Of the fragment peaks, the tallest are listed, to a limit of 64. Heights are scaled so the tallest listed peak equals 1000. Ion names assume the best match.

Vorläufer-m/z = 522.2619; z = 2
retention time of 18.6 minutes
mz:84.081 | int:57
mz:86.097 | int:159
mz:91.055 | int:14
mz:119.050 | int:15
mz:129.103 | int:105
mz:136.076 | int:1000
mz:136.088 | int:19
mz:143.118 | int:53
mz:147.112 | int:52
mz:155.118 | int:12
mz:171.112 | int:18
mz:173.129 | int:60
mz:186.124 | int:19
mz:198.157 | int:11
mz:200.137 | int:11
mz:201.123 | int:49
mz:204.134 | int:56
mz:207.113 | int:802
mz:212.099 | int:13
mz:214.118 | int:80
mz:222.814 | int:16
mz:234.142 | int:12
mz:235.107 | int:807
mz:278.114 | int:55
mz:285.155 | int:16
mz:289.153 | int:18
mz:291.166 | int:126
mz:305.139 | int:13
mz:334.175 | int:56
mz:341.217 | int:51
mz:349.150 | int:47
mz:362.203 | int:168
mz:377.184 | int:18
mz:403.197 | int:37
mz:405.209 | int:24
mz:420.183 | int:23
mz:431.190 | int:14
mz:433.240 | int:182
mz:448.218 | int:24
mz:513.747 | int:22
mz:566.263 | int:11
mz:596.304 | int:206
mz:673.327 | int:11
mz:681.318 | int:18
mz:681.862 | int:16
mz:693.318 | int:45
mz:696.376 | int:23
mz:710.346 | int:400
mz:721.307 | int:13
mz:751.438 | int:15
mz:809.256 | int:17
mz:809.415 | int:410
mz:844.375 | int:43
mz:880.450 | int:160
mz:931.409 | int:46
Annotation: imm K-17 (84.081), y(1)-18 (129.103), imm Y (136.076), AV-28 internal (143.118), y(1) (147.112), AV internal (171.112), y(2)-18 (186.124), y(2) (204.134), a(2) (207.113), VN internal (214.118), b(2) (235.107), NY internal (278.114), AVN internal (285.155), y(3) (291.166), b(3) (334.175), NYA internal (349.150), y(4) (362.203), VNY internal (377.184), y(8)^2 (405.209), b(4)-17 (431.190), y(5) (433.240), b(4) (448.218), precursor-17^2 (513.747), y(6) (596.304), y(7)-17 (693.318), y(7) (710.346), y(8) (809.415), y(9) (880.450)
Possible peptides:
1. YAVNYAASGK [0.99]
Elemental formula: C47H70N12O15
Intensity explained: 87%
Bonds covered: 9 of 9
Taxon: Psylliodes chrysocephalus
Stretches of unproven order: none

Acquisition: The sample material stems from Psylliodes chrysocephalus. Sample conditions: material: whole body, adult females (pool of 4). Digestion: trypsin. MS2 spectra: HCD, acquired on Q Exactive.